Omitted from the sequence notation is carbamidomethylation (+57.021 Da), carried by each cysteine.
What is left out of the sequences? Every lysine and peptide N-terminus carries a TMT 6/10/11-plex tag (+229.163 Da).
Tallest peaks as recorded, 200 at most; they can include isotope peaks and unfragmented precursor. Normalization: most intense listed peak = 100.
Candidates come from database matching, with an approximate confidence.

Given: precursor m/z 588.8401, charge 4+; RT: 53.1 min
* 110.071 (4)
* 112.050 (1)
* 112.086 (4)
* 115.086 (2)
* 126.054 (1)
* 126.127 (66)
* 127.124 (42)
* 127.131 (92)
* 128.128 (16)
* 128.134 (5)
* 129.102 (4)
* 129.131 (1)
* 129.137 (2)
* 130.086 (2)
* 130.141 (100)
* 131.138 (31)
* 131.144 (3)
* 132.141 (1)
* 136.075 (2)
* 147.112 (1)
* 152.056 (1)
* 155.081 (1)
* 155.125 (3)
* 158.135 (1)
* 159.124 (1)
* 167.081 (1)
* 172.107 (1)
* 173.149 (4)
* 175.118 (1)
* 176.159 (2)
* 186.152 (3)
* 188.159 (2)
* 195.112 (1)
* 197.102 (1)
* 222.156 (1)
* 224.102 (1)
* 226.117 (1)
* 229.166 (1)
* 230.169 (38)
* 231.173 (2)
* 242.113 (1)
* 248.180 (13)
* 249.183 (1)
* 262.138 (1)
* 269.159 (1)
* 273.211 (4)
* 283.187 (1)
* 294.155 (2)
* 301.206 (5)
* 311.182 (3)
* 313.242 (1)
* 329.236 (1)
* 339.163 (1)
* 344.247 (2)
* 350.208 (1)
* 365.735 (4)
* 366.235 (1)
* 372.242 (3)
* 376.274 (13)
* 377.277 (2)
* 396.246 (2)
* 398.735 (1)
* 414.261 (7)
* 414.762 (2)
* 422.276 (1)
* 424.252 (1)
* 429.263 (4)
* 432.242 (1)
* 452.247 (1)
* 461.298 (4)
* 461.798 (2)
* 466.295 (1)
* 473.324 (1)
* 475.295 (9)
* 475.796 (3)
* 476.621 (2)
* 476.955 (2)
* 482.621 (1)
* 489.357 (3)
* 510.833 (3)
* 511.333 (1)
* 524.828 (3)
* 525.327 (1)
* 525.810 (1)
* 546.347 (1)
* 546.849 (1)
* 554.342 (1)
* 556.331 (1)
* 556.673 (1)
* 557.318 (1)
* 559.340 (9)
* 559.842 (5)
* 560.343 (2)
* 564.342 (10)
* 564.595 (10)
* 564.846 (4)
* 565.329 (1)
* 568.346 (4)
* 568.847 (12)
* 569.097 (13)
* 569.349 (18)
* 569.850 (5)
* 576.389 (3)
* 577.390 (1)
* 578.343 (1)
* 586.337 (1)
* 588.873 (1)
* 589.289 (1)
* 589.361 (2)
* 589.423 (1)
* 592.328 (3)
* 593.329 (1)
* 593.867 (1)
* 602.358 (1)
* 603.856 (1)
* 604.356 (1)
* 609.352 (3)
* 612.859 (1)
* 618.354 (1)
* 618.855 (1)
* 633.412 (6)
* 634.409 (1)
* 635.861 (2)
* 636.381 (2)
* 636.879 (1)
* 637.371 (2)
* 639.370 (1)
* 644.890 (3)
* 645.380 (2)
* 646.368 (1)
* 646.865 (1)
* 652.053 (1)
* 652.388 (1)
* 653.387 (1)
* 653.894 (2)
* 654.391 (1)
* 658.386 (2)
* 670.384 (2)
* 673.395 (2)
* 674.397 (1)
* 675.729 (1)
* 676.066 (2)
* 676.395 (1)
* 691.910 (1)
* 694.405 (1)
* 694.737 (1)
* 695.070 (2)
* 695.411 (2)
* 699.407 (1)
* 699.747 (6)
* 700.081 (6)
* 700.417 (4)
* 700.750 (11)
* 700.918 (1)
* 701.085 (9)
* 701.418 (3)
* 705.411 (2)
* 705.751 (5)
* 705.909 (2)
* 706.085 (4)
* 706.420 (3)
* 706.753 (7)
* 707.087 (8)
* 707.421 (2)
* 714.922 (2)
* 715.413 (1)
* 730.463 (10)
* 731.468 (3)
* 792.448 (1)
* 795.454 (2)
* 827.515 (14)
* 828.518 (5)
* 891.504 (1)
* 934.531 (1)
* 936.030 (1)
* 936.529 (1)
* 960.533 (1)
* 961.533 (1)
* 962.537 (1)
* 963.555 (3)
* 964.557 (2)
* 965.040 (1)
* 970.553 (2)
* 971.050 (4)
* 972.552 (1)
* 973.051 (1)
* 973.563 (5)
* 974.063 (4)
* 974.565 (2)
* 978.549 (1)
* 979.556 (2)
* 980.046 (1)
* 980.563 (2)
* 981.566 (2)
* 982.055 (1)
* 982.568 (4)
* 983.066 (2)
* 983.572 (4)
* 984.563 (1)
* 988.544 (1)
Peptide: AAGYKVS(ph)PGRPPGSIK - 0.99
Modifications: phosphorylation on S7
Chemical formula: C95[13C]12H178N24[15N]3O29P
Explained intensity: 66%
Bond coverage: 13 of 15
Organism: Homo sapiens
Measured neutral mass: 2351.331 Da
Identified fragments: 112.086 immonium R-NH3, 126.127 tag reporter, 127.124 tag reporter, 127.131 tag reporter, 128.128 tag reporter, 128.134 tag reporter, 129.131 tag reporter, 129.137 tag reporter, 130.141 tag reporter, 131.138 tag reporter, 131.144 tag reporter, 132.141 tag reporter 13C, 136.075 immonium Y, 224.102 int PGS-H2O, 230.169 whole tag, 231.173 whole tag 13C, 242.113 int PGS, 273.211 a1, 301.206 b1, 311.182 int PGR, 339.163 int PPGS, 344.247 a2, 365.735 y5²⁺, 366.235 y5²⁺ 13C, 372.242 b2, 376.274 y1, 377.277 y1 13C, 414.261 y6²⁺, 414.762 y6²⁺ 13C, 429.263 b3, 452.247 int PPGSI, 466.295 b5-H2O²⁺, 475.295 b5²⁺, 475.796 b5²⁺ 13C, 489.357 y2, 524.828 b6²⁺, 525.327 b6²⁺ 13C, 559.340 b7-H3PO4²⁺, 559.842 b7-H3PO4²⁺ 13C, 560.343 b7-H3PO4²⁺ 13C2, 564.342 prec-H3PO4⁴⁺, 564.595 prec-H3PO4⁴⁺ 13C, 564.846 prec-H3PO4⁴⁺ 13C2, 569.349 y9²⁺, 569.850 y9²⁺ 13C, 576.389 y3, 577.390 y3 13C, 578.343 int GYK, 592.328 b4, 593.329 b4 13C, 603.856 y10-H3PO4²⁺, 604.356 y10-H3PO4²⁺ 13C, 633.412 y4, 636.381 b9-H3PO4²⁺, 636.879 b9-H3PO4²⁺ 13C, 653.387 y11-H3PO4²⁺, 730.463 y5, 731.468 y5 13C, 827.515 y6, 828.518 y6 13C, 982.055 y14-H2O²⁺

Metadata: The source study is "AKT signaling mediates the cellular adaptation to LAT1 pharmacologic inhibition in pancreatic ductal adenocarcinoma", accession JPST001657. This one is from Homo sapiens. Cell lysates digested, labelled with tandem mass tags, phosphopeptides enriched by immobilized metal affinity chromatography (stepwise elution fractions); LC-MS/MS on a Q Exactive with MS2-based TMT quantitation. enzyme=trypsin. Data were collected on Q Exactive.